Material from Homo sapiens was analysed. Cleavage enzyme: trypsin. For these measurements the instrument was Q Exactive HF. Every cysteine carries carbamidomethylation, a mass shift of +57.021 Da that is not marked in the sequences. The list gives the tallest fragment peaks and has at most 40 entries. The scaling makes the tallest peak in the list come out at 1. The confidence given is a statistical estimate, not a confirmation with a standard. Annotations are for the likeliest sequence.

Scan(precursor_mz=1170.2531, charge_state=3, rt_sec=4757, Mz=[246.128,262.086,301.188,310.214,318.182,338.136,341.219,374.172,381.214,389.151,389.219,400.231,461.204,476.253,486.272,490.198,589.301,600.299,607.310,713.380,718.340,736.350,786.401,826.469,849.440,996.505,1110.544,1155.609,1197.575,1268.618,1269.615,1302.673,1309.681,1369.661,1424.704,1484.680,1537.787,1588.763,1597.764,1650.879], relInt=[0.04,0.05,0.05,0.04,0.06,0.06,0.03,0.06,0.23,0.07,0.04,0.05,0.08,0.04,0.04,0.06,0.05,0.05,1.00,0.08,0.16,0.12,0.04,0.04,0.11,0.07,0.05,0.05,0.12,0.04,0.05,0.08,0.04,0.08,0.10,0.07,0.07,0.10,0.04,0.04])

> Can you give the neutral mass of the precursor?
Using (m/z − 1.00728) × 3, the mass is 3507.737 Da.

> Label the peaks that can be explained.
* 381.21 = y3 +FSK
* 607.31 = y5 +PE
* 736.35 = y6 +E
* 849.44 = y7 +L
* 996.51 = y8 +F
* 1110.54 = y9 +N
* 1197.58 = y10 +S
* 1268.62 = y11 +A
* 1369.66 = y12 +T
* 1484.68 = y13 +D
* 1597.76 = y14 +L
* 318.18 = b3 +GFL
* 389.22 = b4 +A
* 476.25 = b5 +S
* 1309.68 = b12
* 1424.70 = b13 +D
* 1537.79 = b14 +L
* 1650.88 = b15 +I
* 589.30 = y5-H2O
* 718.34 = y6-H2O
* 262.09 = int. TC
* 338.14 = int. SYS
* 374.17 = int. PEF
* 389.15 = int. CLD
* 461.20 = int. PEFS
* 490.20 = int. TCLD
* 1269.62 = y11 iso1

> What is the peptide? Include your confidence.
GFLASYSVIDKQDLITCLDTASNFLEPEFSK, probability 0.99

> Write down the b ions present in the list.
b3, b4, b5, b12, b13, b14 and b15.

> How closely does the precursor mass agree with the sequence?
Using the theoretical m/z of 1170.2446, one obtains an error of +7.3 ppm.

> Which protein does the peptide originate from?
Discoidin, CUB and LCCL domain-containing protein 2 (DCBLD2, Q96PD2), residues 179 to 209.

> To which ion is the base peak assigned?
The peak at m/z 607.310 is the ion y5, which here means the last 5 residues (PEFSK), charge 1+.